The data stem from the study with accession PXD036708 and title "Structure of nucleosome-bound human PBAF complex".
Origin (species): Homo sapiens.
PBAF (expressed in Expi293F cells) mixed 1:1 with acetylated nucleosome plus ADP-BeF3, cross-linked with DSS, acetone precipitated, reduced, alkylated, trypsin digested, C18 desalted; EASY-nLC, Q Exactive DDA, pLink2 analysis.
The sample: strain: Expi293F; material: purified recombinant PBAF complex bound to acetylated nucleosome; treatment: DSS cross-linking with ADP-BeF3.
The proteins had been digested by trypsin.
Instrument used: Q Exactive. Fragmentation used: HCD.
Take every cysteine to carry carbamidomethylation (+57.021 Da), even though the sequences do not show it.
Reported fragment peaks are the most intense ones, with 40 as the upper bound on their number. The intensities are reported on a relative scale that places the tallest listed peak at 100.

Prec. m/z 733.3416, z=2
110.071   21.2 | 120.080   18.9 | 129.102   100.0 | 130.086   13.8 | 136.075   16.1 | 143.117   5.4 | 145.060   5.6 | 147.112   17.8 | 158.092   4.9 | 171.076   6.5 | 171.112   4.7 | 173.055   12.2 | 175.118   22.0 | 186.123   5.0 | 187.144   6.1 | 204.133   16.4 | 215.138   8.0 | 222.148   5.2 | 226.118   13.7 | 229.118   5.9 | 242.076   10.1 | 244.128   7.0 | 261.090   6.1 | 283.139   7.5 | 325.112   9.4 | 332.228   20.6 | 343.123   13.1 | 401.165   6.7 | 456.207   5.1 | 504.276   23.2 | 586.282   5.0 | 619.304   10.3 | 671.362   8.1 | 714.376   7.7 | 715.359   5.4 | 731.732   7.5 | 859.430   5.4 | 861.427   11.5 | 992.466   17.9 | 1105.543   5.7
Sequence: DGSTLMEIDGDKGK
Reliability: 0.99
Theoretical neutral mass: 1464.6766 Da; Mass error: -5.4 ppm; Matched intensity: 61%; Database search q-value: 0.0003; From protein: Actin-like protein 6A (ACTL6A, O96019); Protein positions: 49-62; Protein's organism: Homo sapiens; Neutral mass: 1464.669 Da; Residues whose order the peaks leave open: D1-G2, S3-T4, E7-I8, G10-D11
Labelled peaks:
ion	m/z
y1	147.112
y2	204.133
y3	332.228
y5	504.276
y6	619.304
y8	861.427
y9	992.466
y10	1105.543
b2	173.055
y1-H2O	129.102
y1-NH3	130.086
y2-H2O	186.123
y7-H2O	714.376
y7-NH3	715.359
b3-H2O	242.076
b4-H2O	343.123
b5-H2O	456.207
a2	145.060
internal IDGD	401.165